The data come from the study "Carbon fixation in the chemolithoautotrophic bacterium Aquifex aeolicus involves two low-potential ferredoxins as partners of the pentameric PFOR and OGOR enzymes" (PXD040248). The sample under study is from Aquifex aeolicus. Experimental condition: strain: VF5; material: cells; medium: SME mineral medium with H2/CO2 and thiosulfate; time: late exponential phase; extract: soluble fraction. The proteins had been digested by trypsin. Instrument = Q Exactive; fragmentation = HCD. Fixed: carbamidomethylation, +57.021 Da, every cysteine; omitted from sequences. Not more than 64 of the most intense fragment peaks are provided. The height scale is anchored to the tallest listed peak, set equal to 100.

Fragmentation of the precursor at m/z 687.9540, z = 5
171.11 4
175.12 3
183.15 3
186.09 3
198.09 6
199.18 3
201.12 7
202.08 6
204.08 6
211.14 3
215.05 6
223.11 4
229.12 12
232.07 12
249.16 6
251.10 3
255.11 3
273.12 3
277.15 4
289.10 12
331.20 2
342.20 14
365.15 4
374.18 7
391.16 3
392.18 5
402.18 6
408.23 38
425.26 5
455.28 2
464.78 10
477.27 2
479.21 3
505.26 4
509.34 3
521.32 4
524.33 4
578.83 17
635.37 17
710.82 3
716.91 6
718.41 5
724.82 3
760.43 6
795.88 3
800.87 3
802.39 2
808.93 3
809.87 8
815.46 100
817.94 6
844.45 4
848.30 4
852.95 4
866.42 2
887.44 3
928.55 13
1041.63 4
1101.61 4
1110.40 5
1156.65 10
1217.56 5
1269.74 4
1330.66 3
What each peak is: 175.12 = y1, 425.26 = y3, 524.33 = y4, 331.20 = y5 2+, 718.41 = y6, 815.46 = y7, 408.23 = y7 2+, 928.55 = y8, 464.78 = y8 2+, 1041.63 = y9, 521.32 = y9 2+, 1156.65 = y10, 578.83 = y10 2+, 1269.74 = y11, 635.37 = y11 2+, 716.91 = y12 2+, 760.43 = y13 2+, 232.07 = b2, 289.10 = b3, 402.18 = b4, 1110.40 = b10, 724.82 = b13 2+, 809.87 = b15 2+, 866.42 = b16 2+, 808.93 = y14-NH3 2+, 844.45 = y15-NH3 2+, 800.87 = b15-H2O 2+, 204.08 = a2, 374.18 = a4, 171.11 = int. GL, 183.15 = int. PL-CO, 186.09 = int. AN, 201.12 = int. LS, 202.08 = int. NS, 211.14 = int. PL, 223.11 = int. SY-CO, 229.12 = int. ID, 249.16 = int. YI-CO, 251.10 = int. SY, 255.11 = int. ANS-H2O, 273.12 = int. ANS, 277.15 = int. YI, 342.20 = int. IDI, 365.15 = int. NSY, 392.18 = int. YID, 455.28 = int. IDII, 479.21 = int. SYID, 505.26 = int. YIDI
Top candidate: ACGLSDEDFDKPLIGIANSYIDIIPGHVHLR - 99%
Modifications: only the fixed ones
Chemical formula: C153H239N41O47S
Precursor error: +1.3 ppm
Bond coverage: 19 of 30
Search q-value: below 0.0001
Organism: Aquifex aeolicus
Measured neutral mass: 3434.734 Da
Residues whose order the peaks leave open: A1-C2, S5-D10, K11-L13, I14-G15, A17-N18, H29-L30